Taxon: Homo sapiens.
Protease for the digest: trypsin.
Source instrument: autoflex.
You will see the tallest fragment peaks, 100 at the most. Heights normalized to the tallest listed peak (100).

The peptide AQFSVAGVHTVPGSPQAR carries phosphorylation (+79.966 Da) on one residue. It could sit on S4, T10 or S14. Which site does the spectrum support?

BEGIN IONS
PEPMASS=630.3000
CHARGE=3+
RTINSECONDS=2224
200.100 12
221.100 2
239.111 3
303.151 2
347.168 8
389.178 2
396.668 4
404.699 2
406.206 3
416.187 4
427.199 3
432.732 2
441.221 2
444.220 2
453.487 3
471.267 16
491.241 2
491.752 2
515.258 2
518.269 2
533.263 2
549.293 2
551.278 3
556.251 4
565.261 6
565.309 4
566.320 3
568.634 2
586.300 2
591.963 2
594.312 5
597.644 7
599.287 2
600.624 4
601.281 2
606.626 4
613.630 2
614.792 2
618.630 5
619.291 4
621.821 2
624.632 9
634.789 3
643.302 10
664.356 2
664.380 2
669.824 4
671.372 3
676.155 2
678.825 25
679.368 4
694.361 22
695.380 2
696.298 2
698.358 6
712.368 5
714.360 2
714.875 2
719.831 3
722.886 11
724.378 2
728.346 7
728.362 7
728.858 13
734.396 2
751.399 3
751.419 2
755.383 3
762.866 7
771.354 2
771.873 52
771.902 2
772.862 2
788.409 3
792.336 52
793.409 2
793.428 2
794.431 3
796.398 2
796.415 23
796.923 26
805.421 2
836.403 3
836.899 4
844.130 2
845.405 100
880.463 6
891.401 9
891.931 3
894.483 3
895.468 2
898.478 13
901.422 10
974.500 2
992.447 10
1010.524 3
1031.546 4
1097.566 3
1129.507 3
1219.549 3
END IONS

ion(s): y7++ at 396.668, y7 at 792.336 and y8 at 891.401 | fits: S14 | does not fit: T10. ion(s): y12++ at 643.302, y13++ at 678.825 and y7 at 792.336 | fits: S14 | does not fit: S4. The modification sits at S14, so the peptide is AQFSVAGVHTVPGS[Phospho]PQAR.

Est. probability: 99%
Assignments: [(471.267, "y4"), (792.336, "y7"), (396.668, "y7++"), (891.401, "y8"), (992.447, "y9"), (1129.507, "y10"), (565.261, "y10++"), (614.792, "y11++"), (643.302, "y12++"), (678.825, "y13++"), (728.362, "y14++"), (771.873, "y15++"), (845.405, "y16++"), (606.626, "y17+++"), (200.100, "b2"), (347.168, "b3"), (533.263, "b5"), (1097.566, "b11"), (549.293, "b11++"), (694.361, "y7-H3PO4"), (793.428, "y8-H3PO4"), (894.483, "y9-H3PO4"), (1031.546, "y10-H3PO4"), (556.251, "y10-H2O++"), (594.312, "y12-H3PO4++"), (634.789, "y12-NH3++"), (669.824, "y13-H2O++"), (679.368, "y14-H3PO4++"), (719.831, "y14-NH3++"), (722.886, "y15-H3PO4++"), (762.866, "y15-H2O++"), (796.415, "y16-H3PO4++"), (836.403, "y16-H2O++"), (836.899, "y16-NH3++"), (416.187, "b4-H2O"), (515.258, "b5-H2O"), (586.300, "b6-H2O"), (491.241, "b10-NH3++"), (597.644, "parent-H3PO4+++"), (624.632, "parent-NH3+++"), (221.100, "HT-H2O internal"), (239.111, "HT internal"), (728.858, "y14++ M+1"), (796.923, "y16-H3PO4++ M+1")]